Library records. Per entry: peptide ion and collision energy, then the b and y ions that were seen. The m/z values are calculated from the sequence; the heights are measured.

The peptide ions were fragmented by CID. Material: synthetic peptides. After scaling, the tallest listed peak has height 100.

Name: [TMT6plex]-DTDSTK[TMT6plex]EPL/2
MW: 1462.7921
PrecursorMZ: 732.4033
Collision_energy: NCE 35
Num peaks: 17
229.155 1 y(2)
345.197 9 b(1)
446.245 3 b(2)
553.808 14 b(6)++
560.308 1 y(8)++
561.272 46 b(3)
618.330 100 b(7)++
648.304 3 b(4)
666.856 6 b(8)++
715.455 4 y(4)
749.352 2 b(5)
816.503 3 y(5)
903.535 32 y(6)
1018.562 3 y(7)
1106.609 1 b(6)
1119.609 6 y(8)
1235.652 5 b(7)

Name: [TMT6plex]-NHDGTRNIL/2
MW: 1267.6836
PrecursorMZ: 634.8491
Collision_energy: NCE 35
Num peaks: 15
344.213 7 b(1)
359.229 1 y(3)
455.738 12 b(6)++
463.246 1 y(8)++
481.272 7 b(2)
512.760 23 b(7)++
515.330 4 y(4)
569.302 54 b(8)++
596.299 100 b(3)
616.378 9 y(5)
653.320 1 b(4)
673.399 100 y(6)
754.368 1 b(5)
788.426 8 y(7)
925.485 8 y(8)

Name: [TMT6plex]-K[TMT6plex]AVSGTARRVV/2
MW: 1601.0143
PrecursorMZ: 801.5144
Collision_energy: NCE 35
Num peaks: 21
373.256 10 y(3)
529.357 2 y(4)
537.340 2 b(7)++
587.428 19 b(1)
600.394 3 y(5)
615.390 12 b(8)++
658.465 11 b(2)
693.441 93 b(9)++
701.442 6 y(6)
742.975 100 b(10)++
757.534 25 b(3)
758.463 19 y(7)
844.566 5 b(4)
845.495 5 y(8)
901.587 3 b(5)
944.564 4 y(9)
1002.635 4 b(6)
1015.601 7 y(10)
1073.672 6 b(7)
1229.773 13 b(8)
1385.874 2 b(9)

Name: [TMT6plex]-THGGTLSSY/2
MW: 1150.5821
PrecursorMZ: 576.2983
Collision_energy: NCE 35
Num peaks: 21
182.081 5 y(1)
269.113 10 y(2)
291.664 4 b(4)++
331.218 3 b(1)
342.187 24 b(5)++
356.145 8 y(3)
398.729 34 b(6)++
411.193 4 y(8)++
442.245 46 b(7)++
468.277 100 b(2)
469.229 10 y(4)
485.761 72 b(8)++
570.277 6 y(5)
582.320 4 b(4)
627.298 3 y(6)
683.367 14 b(5)
684.320 6 y(7)
796.451 39 b(6)
821.379 3 y(8)
883.484 7 b(7)
970.516 3 b(8)

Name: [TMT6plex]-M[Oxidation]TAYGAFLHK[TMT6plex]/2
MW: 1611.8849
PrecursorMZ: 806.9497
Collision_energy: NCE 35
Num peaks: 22
376.276 100 y(1)
377.206 28 b(1)
451.276 2 y(6)++
478.253 12 b(2)
513.335 81 y(2)
532.808 6 y(7)++
549.290 18 b(3)
568.327 3 y(8)++
619.315 13 b(9)++
626.419 42 y(3)
712.354 39 b(4)
769.375 16 b(5)
773.487 49 y(4)
840.412 18 b(6)
844.524 17 y(5)
901.546 68 y(6)
987.481 29 b(7)
1064.609 49 y(7)
1100.565 42 b(8)
1135.646 31 y(8)
1236.694 42 y(9)
1237.624 55 b(9)

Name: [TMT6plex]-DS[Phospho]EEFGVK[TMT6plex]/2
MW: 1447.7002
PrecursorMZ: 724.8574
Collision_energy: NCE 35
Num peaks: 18
340.221 2 y(4)++
345.197 48 b(1)
376.276 100 y(1)
404.742 2 y(5)++
469.263 5 y(6)++
475.344 14 y(2)
512.195 14 b(2)
532.366 43 y(3)
552.762 7 y(7)++
641.238 19 b(3)
679.434 89 y(4)
770.281 33 b(4)
808.477 48 y(5)
917.349 24 b(5)
937.519 55 y(6)
974.371 15 b(6)
1073.439 37 b(7)
1104.518 30 y(7)

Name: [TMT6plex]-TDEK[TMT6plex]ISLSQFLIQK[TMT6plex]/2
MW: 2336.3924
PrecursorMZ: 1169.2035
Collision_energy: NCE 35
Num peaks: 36
376.276 26 y(1)
446.245 37 b(2)
504.334 65 y(2)
546.834 2 y(7)++
575.287 7 b(3)
603.376 5 y(8)++
617.418 46 y(3)
623.376 4 b(7)++
666.892 2 b(8)++
703.434 2 y(10)++
730.502 42 y(4)
804.456 25 b(10)++
860.998 41 b(11)++
877.571 34 y(5)
882.063 43 y(11)++
917.540 25 b(12)++
932.545 51 b(4)
946.585 100 y(12)++
981.569 33 b(13)++
1004.098 9 y(13)++
1005.629 18 y(6)
1045.629 72 b(5)
1092.661 79 y(7)
1132.661 36 b(6)
1205.745 16 y(8)
1245.745 27 b(7)
1292.778 86 y(9)
1332.777 15 b(8)
1405.862 25 y(10)
1460.836 25 b(9)
1607.905 41 b(10)
1720.989 76 b(11)
1763.120 15 y(11)
1834.073 61 b(12)
1892.162 28 y(12)
1962.131 39 b(13)

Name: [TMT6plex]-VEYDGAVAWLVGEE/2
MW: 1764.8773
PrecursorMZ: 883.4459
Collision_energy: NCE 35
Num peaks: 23
329.239 6 b(1)
334.124 11 y(3)
433.193 22 y(4)
458.281 6 b(2)
546.277 64 y(5)
621.345 8 b(3)
732.356 83 y(6)
736.371 31 b(4)
793.393 28 b(5)
803.393 47 y(7)
864.430 33 b(6)
902.462 17 y(8)
963.498 69 b(7)
973.499 6 y(9)
1030.520 6 y(10)
1034.536 100 b(8)
1145.547 6 y(11)
1220.615 86 b(9)
1308.611 6 y(12)
1333.699 39 b(10)
1432.767 28 b(11)
1437.653 6 y(13)
1489.789 11 b(12)

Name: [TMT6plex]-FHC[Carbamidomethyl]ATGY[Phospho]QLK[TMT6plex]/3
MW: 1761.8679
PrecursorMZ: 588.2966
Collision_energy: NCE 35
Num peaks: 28
245.184 2 y(2)++
309.213 3 y(3)++
337.668 7 b(3)++
373.186 10 b(4)++
376.276 100 y(1)
377.239 27 b(1)
423.710 16 b(5)++
430.728 6 y(4)++
452.221 18 b(6)++
459.238 16 y(5)++
489.360 47 y(2)
509.762 29 y(6)++
514.298 32 b(2)
545.281 21 y(7)++
573.736 78 b(7)++
617.418 43 y(3)
625.296 8 y(8)++
637.765 87 b(8)++
674.328 5 b(3)
693.826 4 y(9)++
694.307 40 b(9)++
745.365 24 b(4)
846.413 12 b(5)
860.448 15 y(4)
903.434 5 b(6)
917.469 15 y(5)
1018.517 25 y(6)
1146.464 2 b(7)

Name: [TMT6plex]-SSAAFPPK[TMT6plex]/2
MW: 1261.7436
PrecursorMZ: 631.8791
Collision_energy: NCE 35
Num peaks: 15
317.202 6 b(1)
359.228 2 y(4)++
376.276 51 y(1)
404.234 8 b(2)
473.328 16 y(2)
475.271 19 b(3)
546.308 56 b(4)
570.381 100 y(3)
693.377 88 b(5)
717.450 25 y(4)
788.487 9 y(5)
790.430 5 b(6)
859.524 5 y(6)
887.482 2 b(7)
946.556 7 y(7)

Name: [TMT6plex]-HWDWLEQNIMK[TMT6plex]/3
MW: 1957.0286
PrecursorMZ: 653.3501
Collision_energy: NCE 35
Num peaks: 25
367.229 1 b(1)
376.276 21 y(1)
427.711 3 b(4)++
431.755 2 y(5)++
484.253 4 b(5)++
496.276 1 y(6)++
507.316 72 y(2)
548.774 11 b(6)++
552.818 3 y(7)++
553.308 1 b(2)
612.804 25 b(7)++
620.400 15 y(3)
645.858 2 y(8)++
668.335 4 b(3)
669.825 51 b(8)++
726.367 100 b(9)++
734.443 10 y(4)
791.887 13 b(10)++
796.411 4 y(10)++
854.415 2 b(4)
862.502 3 y(5)
967.499 6 b(5)
991.544 1 y(6)
1096.541 4 b(6)
1224.600 1 b(7)

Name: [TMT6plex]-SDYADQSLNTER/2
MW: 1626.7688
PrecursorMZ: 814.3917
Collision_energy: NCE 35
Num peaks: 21
317.202 4 b(1)
360.188 3 y(6)++
405.209 2 y(3)
432.229 47 b(2)
519.252 3 y(4)
595.292 8 b(3)
632.336 4 y(5)
666.330 10 b(4)
719.368 7 y(6)
781.357 100 b(5)
847.427 75 y(7)
909.415 11 b(6)
962.454 9 y(8)
996.447 7 b(7)
1033.491 8 y(9)
1109.531 10 b(8)
1196.554 48 y(10)
1223.574 7 b(9)
1311.581 7 y(11)
1324.622 2 b(10)
1453.664 13 b(11)

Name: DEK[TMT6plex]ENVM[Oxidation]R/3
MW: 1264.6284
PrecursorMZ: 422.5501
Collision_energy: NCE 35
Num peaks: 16
175.119 63 y(1)
211.115 2 y(3)++
245.077 74 b(2)
268.136 9 y(4)++
301.671 70 b(3)++
322.154 85 y(2)
332.658 15 y(5)++
366.192 100 b(4)++
472.748 46 b(6)++
511.287 96 y(6)++
535.266 83 y(4)
546.266 52 b(7)++
575.808 7 y(7)++
602.335 39 b(3)
664.308 26 y(5)
731.377 11 b(4)

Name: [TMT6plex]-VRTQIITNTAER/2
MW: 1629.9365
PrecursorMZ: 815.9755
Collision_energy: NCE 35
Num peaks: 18
329.239 12 b(1)
485.340 12 b(2)
578.356 25 b(8)++
628.880 38 b(9)++
651.860 12 y(11)++
664.398 38 b(10)++
691.337 12 y(6)
714.446 12 b(4)
728.920 75 b(11)++
917.505 12 y(8)
940.614 25 b(6)
1041.662 12 b(7)
1045.564 25 y(9)
1146.611 62 y(10)
1155.705 12 b(8)
1256.752 12 b(9)
1327.790 12 b(10)
1456.832 100 b(11)